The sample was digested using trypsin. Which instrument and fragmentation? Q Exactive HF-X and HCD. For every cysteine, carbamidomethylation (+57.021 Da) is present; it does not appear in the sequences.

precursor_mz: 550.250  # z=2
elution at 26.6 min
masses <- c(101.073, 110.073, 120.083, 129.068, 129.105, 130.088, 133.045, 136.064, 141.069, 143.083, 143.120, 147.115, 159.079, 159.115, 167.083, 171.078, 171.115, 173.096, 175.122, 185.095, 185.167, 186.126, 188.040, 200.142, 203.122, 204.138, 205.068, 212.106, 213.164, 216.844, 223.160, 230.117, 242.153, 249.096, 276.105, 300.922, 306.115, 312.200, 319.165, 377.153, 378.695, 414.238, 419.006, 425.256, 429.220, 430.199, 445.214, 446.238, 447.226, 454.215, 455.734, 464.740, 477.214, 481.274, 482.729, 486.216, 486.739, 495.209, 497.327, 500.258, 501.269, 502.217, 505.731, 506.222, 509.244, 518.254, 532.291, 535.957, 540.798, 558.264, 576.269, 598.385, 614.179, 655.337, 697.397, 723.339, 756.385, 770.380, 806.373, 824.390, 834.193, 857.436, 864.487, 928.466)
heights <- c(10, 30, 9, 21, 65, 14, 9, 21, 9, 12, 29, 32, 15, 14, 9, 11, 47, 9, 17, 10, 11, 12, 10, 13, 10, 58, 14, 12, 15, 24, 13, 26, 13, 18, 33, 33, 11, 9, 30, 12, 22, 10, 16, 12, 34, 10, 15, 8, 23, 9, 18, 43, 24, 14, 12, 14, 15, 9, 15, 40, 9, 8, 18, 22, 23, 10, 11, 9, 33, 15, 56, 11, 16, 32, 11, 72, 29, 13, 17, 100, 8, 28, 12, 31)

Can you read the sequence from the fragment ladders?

The precursor ion at m/z 550.250 carries charge 2+, so its neutral mass is 1098.485 Da.

y ladder, starting at 19.018 for water plus a proton, read from the C-terminus:
y1 147.115: +128.097 = K
y2 204.138: +57.023 = G
y3 319.165: +115.027 = D
y4 447.226: +128.061 = Q
y5 576.269: +129.043 = E
y6 723.339: +147.070 = F
y7 824.390: +101.051 = T
Last y -> MH+ (whole peptide): 275.10 = possibly M(+15.99) + Q (order not shown)

b ladder as read from the N-terminus, with a proton (1.007) as the base:
b? 129.068: +128.061 = possibly Q, or A + G (order not shown)
b? 276.105: +147.037 = M(+15.99)
b? 377.153: +101.048 = T

From these steps alone: <128.061>M(ox)TFEQDGK.

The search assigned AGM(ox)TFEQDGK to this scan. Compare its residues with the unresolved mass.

Gap 128.061 -> AG (128.059)
The whole peptide comes to 1098.465 Da, against 1098.485 measured.

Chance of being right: 0.99
Peak annotations:
y1+ 147.115
y2+ 204.138
y3+ 319.165
y4+ 447.226
y5+ 576.269
y6+ 723.339
y7+ 824.390
y8++ 486.216
b2+ 129.068
b3+ 276.105
b4+ 377.153
y1-H2O+ 129.105
y1-NH3+ 130.088
y2-H2O+ 186.126
y4-H2O+ 429.220
y4-NH3+ 430.199
y5-H2O+ 558.264
y7-H2O+ 806.373
y8-CH4SO++ 454.215
y8-H2O++ 477.214
b3-CH4SO+ 212.106
a2+ 101.073
internal GM(ox)T 306.115
immonium F 120.083